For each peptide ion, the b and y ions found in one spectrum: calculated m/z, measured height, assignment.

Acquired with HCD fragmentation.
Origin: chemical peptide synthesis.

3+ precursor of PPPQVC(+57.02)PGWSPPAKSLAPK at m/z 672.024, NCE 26
	MZ:147.113; rel:60; annotation:y1
	MZ:195.113; rel:40; annotation:b2
	MZ:244.166; rel:210; annotation:y2
	MZ:406.255; rel:70; annotation:y8^2+
	MZ:420.224; rel:20; annotation:b4
	MZ:454.782; rel:999; annotation:y9^2+
	MZ:498.298; rel:320; annotation:y10^2+
	MZ:519.293; rel:140; annotation:b5
	MZ:591.338; rel:30; annotation:y11^2+
	MZ:668.375; rel:100; annotation:y13^2+
	MZ:679.323; rel:220; annotation:b6
	MZ:748.390; rel:30; annotation:y14^2+
	MZ:797.924; rel:60; annotation:y15^2+
	MZ:811.504; rel:270; annotation:y8
	MZ:833.397; rel:280; annotation:b8
	MZ:885.953; rel:70; annotation:b17^2+
	MZ:908.556; rel:579; annotation:y9
	MZ:910.480; rel:350; annotation:y17^2+
	MZ:959.006; rel:70; annotation:y18^2+
	MZ:995.588; rel:200; annotation:y10
	MZ:1019.477; rel:130; annotation:b9
	MZ:1106.509; rel:280; annotation:b10

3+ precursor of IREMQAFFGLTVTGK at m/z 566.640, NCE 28
	MZ:147.113; rel:60; annotation:y1
	MZ:204.134; rel:50; annotation:y2
	MZ:305.182; rel:140; annotation:y3
	MZ:329.671; rel:140; annotation:b5^2+
	MZ:365.189; rel:130; annotation:b6^2+
	MZ:399.235; rel:20; annotation:b3
	MZ:404.250; rel:90; annotation:y4
	MZ:411.740; rel:100; annotation:y8^2+
	MZ:438.723; rel:90; annotation:b7^2+
	MZ:485.274; rel:40; annotation:y9^2+
	MZ:505.298; rel:240; annotation:y5
	MZ:512.258; rel:20; annotation:b8^2+
	MZ:530.276; rel:60; annotation:b4
	MZ:618.382; rel:150; annotation:y6
	MZ:647.834; rel:20; annotation:b11^2+
	MZ:658.334; rel:170; annotation:b5
	MZ:675.404; rel:999; annotation:y7
	MZ:729.371; rel:739; annotation:b6
	MZ:747.892; rel:20; annotation:b13^2+
	MZ:792.914; rel:20; annotation:y14^2+
	MZ:822.472; rel:709; annotation:y8
	MZ:876.440; rel:539; annotation:b7
	MZ:969.540; rel:120; annotation:y9
	MZ:1023.508; rel:40; annotation:b8
	MZ:1040.578; rel:40; annotation:y10
	MZ:1080.530; rel:90; annotation:b9
	MZ:1193.614; rel:20; annotation:b10

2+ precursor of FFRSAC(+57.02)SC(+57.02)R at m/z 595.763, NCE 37
	MZ:175.119; rel:659; annotation:y1
	MZ:295.144; rel:110; annotation:b2
	MZ:335.150; rel:50; annotation:y2
	MZ:422.182; rel:140; annotation:y3
	MZ:448.695; rel:90; annotation:y7^2+
	MZ:451.245; rel:180; annotation:b3
	MZ:522.229; rel:80; annotation:y8^2+
	MZ:538.277; rel:60; annotation:b4
	MZ:582.212; rel:240; annotation:y4
	MZ:609.314; rel:140; annotation:b5
	MZ:653.249; rel:350; annotation:y5
	MZ:740.281; rel:999; annotation:y6
	MZ:769.345; rel:160; annotation:b6
	MZ:856.377; rel:210; annotation:b7
	MZ:1016.408; rel:90; annotation:b8

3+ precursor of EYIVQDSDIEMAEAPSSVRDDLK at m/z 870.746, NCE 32
	MZ:147.113; rel:120; annotation:y1
	MZ:260.197; rel:310; annotation:y2
	MZ:293.113; rel:999; annotation:b2
	MZ:375.224; rel:40; annotation:y3
	MZ:406.197; rel:330; annotation:b3
	MZ:490.251; rel:30; annotation:y4
	MZ:505.266; rel:50; annotation:b4
	MZ:508.772; rel:70; annotation:y9^2+
	MZ:544.291; rel:50; annotation:y10^2+
	MZ:608.812; rel:20; annotation:y11^2+
	MZ:633.324; rel:10; annotation:b5
	MZ:644.331; rel:40; annotation:y12^2+
	MZ:646.352; rel:60; annotation:y5
	MZ:709.851; rel:70; annotation:y13^2+
	MZ:745.420; rel:30; annotation:y6
	MZ:748.351; rel:10; annotation:b6
	MZ:774.372; rel:80; annotation:y14^2+
	MZ:830.914; rel:70; annotation:y15^2+
	MZ:832.452; rel:50; annotation:y7
	MZ:888.428; rel:80; annotation:y16^2+
	MZ:931.944; rel:140; annotation:y17^2+
	MZ:989.457; rel:200; annotation:y18^2+
	MZ:1016.537; rel:709; annotation:y9
	MZ:1053.486; rel:150; annotation:y19^2+
	MZ:1063.494; rel:10; annotation:b9
	MZ:1087.574; rel:360; annotation:y10
	MZ:1103.021; rel:170; annotation:y20^2+
	MZ:1159.563; rel:80; annotation:y21^2+
	MZ:1216.617; rel:210; annotation:y11
	MZ:1287.654; rel:220; annotation:y12
	MZ:1418.694; rel:160; annotation:y13
	MZ:1547.737; rel:130; annotation:y14
	MZ:1660.821; rel:30; annotation:y15
	MZ:1862.880; rel:10; annotation:y17
	MZ:1977.907; rel:10; annotation:y18

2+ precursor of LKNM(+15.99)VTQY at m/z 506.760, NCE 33
	MZ:182.081; rel:999; annotation:y1
	MZ:242.186; rel:130; annotation:b2
	MZ:252.136; rel:30; annotation:b4^2+
	MZ:301.670; rel:30; annotation:b5^2+
	MZ:310.140; rel:120; annotation:y2
	MZ:352.194; rel:100; annotation:b6^2+
	MZ:356.229; rel:50; annotation:b3
	MZ:411.187; rel:50; annotation:y3
	MZ:416.223; rel:50; annotation:b7^2+
	MZ:503.265; rel:130; annotation:b4
	MZ:510.256; rel:20; annotation:y4
	MZ:602.333; rel:230; annotation:b5
	MZ:703.381; rel:150; annotation:b6
	MZ:831.439; rel:170; annotation:b7
	MZ:899.429; rel:80; annotation:y7

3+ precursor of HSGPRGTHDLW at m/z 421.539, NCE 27
	MZ:205.097; rel:200; annotation:y1
	MZ:225.098; rel:60; annotation:b2
	MZ:268.140; rel:30; annotation:b5^2+
	MZ:318.181; rel:50; annotation:y2
	MZ:415.704; rel:90; annotation:b8^2+
	MZ:473.218; rel:999; annotation:b9^2+
	MZ:529.760; rel:220; annotation:b10^2+
	MZ:563.275; rel:30; annotation:y10^2+
	MZ:693.343; rel:10; annotation:b7
	MZ:945.429; rel:10; annotation:b9

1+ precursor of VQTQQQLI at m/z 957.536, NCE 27
	MZ:228.134; rel:509; annotation:b2
	MZ:245.186; rel:110; annotation:y2
	MZ:329.182; rel:190; annotation:b3
	MZ:373.245; rel:80; annotation:y3
	MZ:457.241; rel:380; annotation:b4
	MZ:501.303; rel:280; annotation:y4
	MZ:585.299; rel:859; annotation:b5
	MZ:629.362; rel:130; annotation:y5
	MZ:713.358; rel:999; annotation:b6
	MZ:730.409; rel:240; annotation:y6
	MZ:826.442; rel:849; annotation:b7

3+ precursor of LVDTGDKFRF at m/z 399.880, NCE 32
	MZ:166.086; rel:300; annotation:y1
	MZ:213.160; rel:40; annotation:b2
	MZ:299.179; rel:80; annotation:y4^2+
	MZ:322.187; rel:210; annotation:y2
	MZ:356.692; rel:80; annotation:y5^2+
	MZ:385.203; rel:490; annotation:y6^2+
	MZ:435.727; rel:999; annotation:y7^2+
	MZ:469.256; rel:490; annotation:y3
	MZ:493.241; rel:639; annotation:y8^2+
	MZ:542.775; rel:180; annotation:y9^2+
	MZ:597.351; rel:699; annotation:y4
	MZ:712.378; rel:310; annotation:y5
	MZ:769.399; rel:869; annotation:y6
	MZ:870.447; rel:420; annotation:y7
	MZ:985.474; rel:270; annotation:y8

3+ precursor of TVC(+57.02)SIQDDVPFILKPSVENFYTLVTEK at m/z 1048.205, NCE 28
	MZ:147.113; rel:70; annotation:y1
	MZ:201.123; rel:500; annotation:b2
	MZ:276.155; rel:70; annotation:y2
	MZ:361.154; rel:519; annotation:b3
	MZ:377.203; rel:350; annotation:y3
	MZ:448.186; rel:230; annotation:b4
	MZ:476.271; rel:160; annotation:y4
	MZ:561.270; rel:60; annotation:b5
	MZ:589.356; rel:70; annotation:y5
	MZ:690.403; rel:150; annotation:y6
	MZ:763.891; rel:140; annotation:y13^2+
	MZ:804.356; rel:30; annotation:b7
	MZ:827.938; rel:280; annotation:y14^2+
	MZ:853.467; rel:90; annotation:y7
	MZ:884.480; rel:90; annotation:y15^2+
	MZ:919.383; rel:70; annotation:b8
	MZ:941.022; rel:70; annotation:y16^2+
	MZ:1014.556; rel:40; annotation:y17^2+
	MZ:1018.451; rel:70; annotation:b9
	MZ:1063.083; rel:739; annotation:y18^2+
	MZ:1112.617; rel:180; annotation:y19^2+
	MZ:1114.578; rel:80; annotation:y9
	MZ:1145.575; rel:30; annotation:b20^2+
	MZ:1170.130; rel:100; annotation:y20^2+
	MZ:1227.644; rel:270; annotation:y21^2+
	MZ:1243.620; rel:90; annotation:y10
	MZ:1291.673; rel:450; annotation:y22^2+
	MZ:1342.689; rel:30; annotation:y11
	MZ:1348.215; rel:190; annotation:y23^2+
	MZ:1375.656; rel:40; annotation:b12
	MZ:1383.707; rel:50; annotation:b24^2+
	MZ:1391.731; rel:270; annotation:y24^2+
	MZ:1429.721; rel:60; annotation:y12
	MZ:1471.746; rel:170; annotation:y25^2+
	MZ:1526.774; rel:999; annotation:y13
	MZ:1654.869; rel:170; annotation:y14
	MZ:1767.953; rel:70; annotation:y15